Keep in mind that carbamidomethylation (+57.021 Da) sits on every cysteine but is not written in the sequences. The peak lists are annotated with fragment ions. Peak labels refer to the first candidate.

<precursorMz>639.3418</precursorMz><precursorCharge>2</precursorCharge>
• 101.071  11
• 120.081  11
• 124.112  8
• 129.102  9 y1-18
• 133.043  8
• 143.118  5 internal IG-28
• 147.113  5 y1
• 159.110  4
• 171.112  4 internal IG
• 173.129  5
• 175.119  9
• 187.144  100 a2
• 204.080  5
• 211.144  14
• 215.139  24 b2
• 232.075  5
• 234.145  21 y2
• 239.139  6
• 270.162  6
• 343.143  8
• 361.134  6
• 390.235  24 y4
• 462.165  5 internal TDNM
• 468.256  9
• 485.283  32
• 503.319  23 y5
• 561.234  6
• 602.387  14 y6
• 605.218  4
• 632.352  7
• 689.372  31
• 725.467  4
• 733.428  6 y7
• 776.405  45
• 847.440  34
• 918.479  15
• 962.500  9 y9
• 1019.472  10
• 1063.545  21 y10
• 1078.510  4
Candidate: TLTDNMVIGVSK
Reliability: 99%
Mods: none; Elemental formula: C54H96N14O19S; Calculated mass: 1276.6697 Da; Precursor error: -0.5 ppm; Explained intensity: 47%; Backbone bonds with an ion: 8 of 11; Neutral mass: 1276.669 Da; Order not fixed by the main ion series: T1-L2, D4-N5, G9-V10

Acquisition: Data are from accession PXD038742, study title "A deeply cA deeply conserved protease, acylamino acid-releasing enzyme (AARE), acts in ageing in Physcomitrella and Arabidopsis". Recorded for this sample: organism: Physcomitrella patens. Enzyme used for proteolysis: trypsin. MS used: Q Exactive.